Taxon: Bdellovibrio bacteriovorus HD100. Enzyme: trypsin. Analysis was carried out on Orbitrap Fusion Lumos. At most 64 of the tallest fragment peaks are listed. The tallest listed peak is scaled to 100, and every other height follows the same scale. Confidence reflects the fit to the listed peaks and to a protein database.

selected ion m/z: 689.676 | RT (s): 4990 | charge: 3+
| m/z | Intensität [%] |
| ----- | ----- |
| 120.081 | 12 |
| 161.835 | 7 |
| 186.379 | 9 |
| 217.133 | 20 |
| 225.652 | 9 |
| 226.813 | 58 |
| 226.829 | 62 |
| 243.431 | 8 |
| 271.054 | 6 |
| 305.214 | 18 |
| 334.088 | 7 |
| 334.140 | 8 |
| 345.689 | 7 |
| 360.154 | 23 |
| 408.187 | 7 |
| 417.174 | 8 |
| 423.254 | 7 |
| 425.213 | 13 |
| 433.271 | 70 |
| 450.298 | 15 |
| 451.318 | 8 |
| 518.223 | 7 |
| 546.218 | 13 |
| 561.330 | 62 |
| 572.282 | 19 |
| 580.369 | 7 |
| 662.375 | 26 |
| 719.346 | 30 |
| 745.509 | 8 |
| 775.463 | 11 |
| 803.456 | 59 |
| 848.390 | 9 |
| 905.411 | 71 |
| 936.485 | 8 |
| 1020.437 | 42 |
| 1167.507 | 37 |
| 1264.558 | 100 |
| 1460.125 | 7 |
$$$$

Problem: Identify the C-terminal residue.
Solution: Arginine [R].

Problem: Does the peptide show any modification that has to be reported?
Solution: Yes, list a TMTpro tag on the N-terminus.

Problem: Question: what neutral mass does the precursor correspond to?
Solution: 2066.006 Da; that is (m/z − 1.00728) times 3.

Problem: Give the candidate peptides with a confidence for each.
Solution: (tmtpro)-QQELPFDGEFFYSR
How sure: confident

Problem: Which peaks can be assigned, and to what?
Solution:
  425.213 y3
  572.282 y4
  719.346 y5
  848.390 y6
  905.411 y7
  1020.437 y8
  1167.507 y9
  1264.558 y10
  433.271 b1
  561.330 b2
  803.456 b4
  408.187 y3-NH3
  662.375 a3
  775.463 a4
  334.140 internal GEF
  360.154 internal PFD
  417.174 internal PFDG
  546.218 internal PFDGE
  120.081 imm F
  305.214 cleaved tag

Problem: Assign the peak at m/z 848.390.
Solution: Ion: y6. m/z: 848.390. Corresponds to the last 6 residues (EFFYSR), charge 1+.

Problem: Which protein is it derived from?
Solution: Alpha/beta hydrolase (Bd0393, Q6MQR7), residues 5 to 18.

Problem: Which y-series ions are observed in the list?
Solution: y3, y4, y5, y6, y7, y8, y9 and y10.

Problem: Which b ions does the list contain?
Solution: b1, b2 and b4.